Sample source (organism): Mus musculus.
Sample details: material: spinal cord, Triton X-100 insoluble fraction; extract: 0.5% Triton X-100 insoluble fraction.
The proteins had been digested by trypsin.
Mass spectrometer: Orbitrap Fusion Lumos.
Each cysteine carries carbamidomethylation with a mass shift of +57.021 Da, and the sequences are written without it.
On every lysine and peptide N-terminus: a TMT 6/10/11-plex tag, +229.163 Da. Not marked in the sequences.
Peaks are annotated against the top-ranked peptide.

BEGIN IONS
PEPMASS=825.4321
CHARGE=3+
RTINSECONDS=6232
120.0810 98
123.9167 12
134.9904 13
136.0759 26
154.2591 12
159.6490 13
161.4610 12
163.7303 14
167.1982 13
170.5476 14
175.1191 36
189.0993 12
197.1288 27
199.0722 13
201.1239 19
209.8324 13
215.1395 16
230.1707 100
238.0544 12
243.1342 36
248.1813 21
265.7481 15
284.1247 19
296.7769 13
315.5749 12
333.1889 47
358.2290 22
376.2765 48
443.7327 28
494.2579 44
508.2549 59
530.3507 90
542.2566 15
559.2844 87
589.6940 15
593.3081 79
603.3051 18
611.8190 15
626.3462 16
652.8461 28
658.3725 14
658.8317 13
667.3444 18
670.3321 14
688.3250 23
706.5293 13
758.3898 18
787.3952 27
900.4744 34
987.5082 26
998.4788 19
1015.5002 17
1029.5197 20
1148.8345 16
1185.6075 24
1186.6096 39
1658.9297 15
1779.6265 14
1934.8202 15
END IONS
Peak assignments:
y1	175.1191
y3	333.1889
y5	559.2844
y6	688.3250
y7	787.3952
y8	900.4744
y9	1029.5197
b5++	443.7327
b6	1015.5002
b6++	508.2549
b8	1185.6075
b8++	593.3081
y5-NH3	542.2566
b3-NH3	626.3462
b6-NH3	998.4788
a6	987.5082
int. PEG	284.1247
Imm-F	120.0810
cleaved tag	230.1707
Possible peptides:
  RQEENELGFLEIVEPEGTR [secure, 98%]
Formula: C104[13C]4H173N28[15N]O37; Theoretical neutral mass: 2473.2652 Da; Mass error: +3.8 ppm; Backbone bonds with an ion: 10 of 18; Source protein: Protein prune homolog 2 (Prune2, Q52KR3); Location: 1652-1670